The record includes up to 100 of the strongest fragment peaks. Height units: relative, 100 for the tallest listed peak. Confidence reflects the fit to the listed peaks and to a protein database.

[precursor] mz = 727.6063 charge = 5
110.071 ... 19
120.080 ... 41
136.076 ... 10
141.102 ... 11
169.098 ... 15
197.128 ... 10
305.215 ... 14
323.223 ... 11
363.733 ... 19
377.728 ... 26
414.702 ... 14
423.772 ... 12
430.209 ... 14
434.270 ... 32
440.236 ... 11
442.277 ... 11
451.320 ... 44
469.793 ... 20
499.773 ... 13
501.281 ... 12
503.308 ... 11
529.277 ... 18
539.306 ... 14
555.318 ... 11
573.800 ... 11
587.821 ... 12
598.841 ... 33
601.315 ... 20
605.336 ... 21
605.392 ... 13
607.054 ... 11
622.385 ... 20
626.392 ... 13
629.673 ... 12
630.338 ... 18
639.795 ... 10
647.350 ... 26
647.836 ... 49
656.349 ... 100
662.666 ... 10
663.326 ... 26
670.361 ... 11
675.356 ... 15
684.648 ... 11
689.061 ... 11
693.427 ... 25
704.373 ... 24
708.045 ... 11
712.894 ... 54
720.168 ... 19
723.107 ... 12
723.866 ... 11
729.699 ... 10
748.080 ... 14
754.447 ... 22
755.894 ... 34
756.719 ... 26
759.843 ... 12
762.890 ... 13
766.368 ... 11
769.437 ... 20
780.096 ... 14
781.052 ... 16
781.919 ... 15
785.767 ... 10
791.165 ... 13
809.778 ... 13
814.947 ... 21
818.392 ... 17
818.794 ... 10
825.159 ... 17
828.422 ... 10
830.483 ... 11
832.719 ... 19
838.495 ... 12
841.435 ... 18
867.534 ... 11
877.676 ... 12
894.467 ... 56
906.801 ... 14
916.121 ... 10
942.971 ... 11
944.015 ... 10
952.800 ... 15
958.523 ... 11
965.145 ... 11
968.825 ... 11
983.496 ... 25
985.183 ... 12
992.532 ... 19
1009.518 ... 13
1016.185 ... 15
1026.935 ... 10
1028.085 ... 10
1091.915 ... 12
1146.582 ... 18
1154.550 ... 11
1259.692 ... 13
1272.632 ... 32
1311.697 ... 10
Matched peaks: 451.320 (y1 +K(+304.21)); 622.385 (y3 +GN); 693.427 (y4 +A); 830.483 (y5 +H); 1146.582 (y9); 573.800 (y9 2+); 630.338 (y10 2+ +I); 894.467 (y15 2+); 944.015 (y16 2+ +V); 629.673 (y16 3+); 992.532 (y17 2+ +P); 442.277 (b1 +(+304.21)-H); 626.392 (b3 +IA); 754.447 (b4 +Q); 377.728 (b4 2+); 867.534 (b5 +L); 434.270 (b5 2+); 469.793 (b6 2+ +A); 555.318 (b8 2+ +GN); 598.841 (b9 2+ +S); 1311.697 (b10 +D); 656.349 (b10 2+); 712.894 (b11 2+ +L); 769.437 (b12 2+ +I); 647.350 (b10-H2O 2+); 647.836 (b10-NH3 2+); 704.373 (b11-NH3 2+); 141.102 (int PA-CO); 169.098 (int PA); 197.128 (int PV); 430.209 (int PAFN); 529.277 (int PAFNV); 110.071 (imm H); 120.080 (imm F); 305.215 (tag ion)
Putative peptide: (+304.21)-HIAQLAGNSDLILPVPAFNVIN(+0.98)GGSHAGNK(+304.21) (90%)
Molecular formula: C150[13C]14H263N41[15N]4O47
Mass error: +0.7 ppm
Share of listed intensity explained: 48%
Observed mass: 3632.995 Da
Order not shown by the fragments: I2-A3, G7-N8, P16-V20, N22-S25, G28-N29

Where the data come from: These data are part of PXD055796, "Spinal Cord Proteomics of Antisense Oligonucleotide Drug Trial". The sample was sourced from Homo sapiens. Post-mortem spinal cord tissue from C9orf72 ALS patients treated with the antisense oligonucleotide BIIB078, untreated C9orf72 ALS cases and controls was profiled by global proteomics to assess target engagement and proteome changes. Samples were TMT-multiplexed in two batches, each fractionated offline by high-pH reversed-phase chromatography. Recorded for this sample: run type: fraction series; material: spinal cord tissue; extract: high-pH reversed-phase peptide fraction; fraction: 28. Digestion of the proteins employed trypsin. MS2 spectra: HCD, acquired on Orbitrap Astral.